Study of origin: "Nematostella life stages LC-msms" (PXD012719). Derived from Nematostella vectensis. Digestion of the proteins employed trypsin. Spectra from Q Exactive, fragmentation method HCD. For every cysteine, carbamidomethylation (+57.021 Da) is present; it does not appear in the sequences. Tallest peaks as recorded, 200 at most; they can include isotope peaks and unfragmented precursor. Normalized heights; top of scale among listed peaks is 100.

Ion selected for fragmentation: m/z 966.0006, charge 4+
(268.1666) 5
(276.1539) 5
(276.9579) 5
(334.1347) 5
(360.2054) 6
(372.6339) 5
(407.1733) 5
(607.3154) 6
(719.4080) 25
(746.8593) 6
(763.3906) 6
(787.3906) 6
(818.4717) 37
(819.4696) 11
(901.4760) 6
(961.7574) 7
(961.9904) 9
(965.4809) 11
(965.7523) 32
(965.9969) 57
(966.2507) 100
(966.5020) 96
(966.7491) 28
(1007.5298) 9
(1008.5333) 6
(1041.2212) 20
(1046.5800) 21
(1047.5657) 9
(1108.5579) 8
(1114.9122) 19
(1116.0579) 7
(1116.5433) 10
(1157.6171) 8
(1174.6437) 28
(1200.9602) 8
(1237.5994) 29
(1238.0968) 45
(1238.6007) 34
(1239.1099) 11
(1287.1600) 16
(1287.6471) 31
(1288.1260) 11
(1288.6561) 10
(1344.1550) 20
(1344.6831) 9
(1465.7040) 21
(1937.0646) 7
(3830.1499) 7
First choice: MQFLGYHLNIAEVGARMEGLQ[Deamidated]DVIQDIVSEIKSR
Certainty: less likely, 15%
Other contenders: MQFLGYHLNIAEVGARMEGLQDVIQDIVSEIKSR isolated at M+1 (less likely, 10%)
Neutral mass: 3859.973 Da
Peak assignments (top candidate): 719.4080 [y6], 360.2054 [y6²⁺], 818.4717 [y7], 1046.5800 [y9], 1174.6437 [y10], 763.3906 [y20³⁺], 1287.1600 [y23²⁺], 1041.2212 [y28³⁺], 407.1733 [b3], 787.3906 [b14²⁺], 1116.0579 [b20²⁺], 1287.6471 [b23²⁺], 1344.1550 [b24²⁺], 1465.7040 [b26²⁺], 1157.6171 [y10-NH3], 961.7574 [parent-NH3⁴⁺], 965.9969 [parent⁴⁺], 819.4696 [y7 13C], 966.2507 [parent⁴⁺ 13C], 966.5020 [parent⁴⁺ 13C2], 966.7491 [parent⁴⁺ 13C3]